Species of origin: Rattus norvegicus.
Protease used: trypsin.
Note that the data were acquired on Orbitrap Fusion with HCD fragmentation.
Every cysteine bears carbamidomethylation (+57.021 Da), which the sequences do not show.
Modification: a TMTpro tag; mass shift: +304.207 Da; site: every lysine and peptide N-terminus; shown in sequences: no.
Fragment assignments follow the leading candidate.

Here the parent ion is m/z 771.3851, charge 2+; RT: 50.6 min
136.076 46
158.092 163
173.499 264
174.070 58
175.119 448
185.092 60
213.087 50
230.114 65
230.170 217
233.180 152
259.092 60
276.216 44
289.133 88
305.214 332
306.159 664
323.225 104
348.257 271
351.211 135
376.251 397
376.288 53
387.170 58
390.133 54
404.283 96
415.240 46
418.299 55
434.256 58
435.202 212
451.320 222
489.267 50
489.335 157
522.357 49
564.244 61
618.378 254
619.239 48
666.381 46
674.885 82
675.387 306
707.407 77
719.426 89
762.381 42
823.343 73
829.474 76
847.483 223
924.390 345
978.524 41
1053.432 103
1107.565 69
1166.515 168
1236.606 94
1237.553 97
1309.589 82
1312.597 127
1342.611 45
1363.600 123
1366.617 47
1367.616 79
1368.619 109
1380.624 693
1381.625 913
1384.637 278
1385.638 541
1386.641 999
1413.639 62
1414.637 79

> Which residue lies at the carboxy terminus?
Arginine, written R.

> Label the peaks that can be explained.
306.16 [y2], 175.12 [y1], 376.25 [b1], 924.39 [y7], 305.21 [tag ion], 348.26 [a1], 618.38 [b3], 847.48 [b5], 435.20 [y3], 1166.52 [y9], 158.09 [y1-NH3], 489.34 [b2], 1053.43 [y8], 1236.61 [b8], 719.43 [b4], 289.13 [y2-NH3], 829.47 [b5-H2O], 823.34 [y6], 1107.57 [b7], 564.24 [y4], 390.13 [int MEE], 762.38 [p-H2O++], 978.52 [b6]

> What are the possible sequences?
ALETQMEEMR
ID confidence: 0.99

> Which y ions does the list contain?
y1, y2, y3, y4, y6, y7, y8 and y9.

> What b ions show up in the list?
b1, b2, b3, b4, b5, b6, b7 and b8.

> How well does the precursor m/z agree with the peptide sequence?
The expected m/z is 771.3848, making the error +0.4 ppm.

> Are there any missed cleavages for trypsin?
The peptide contains none.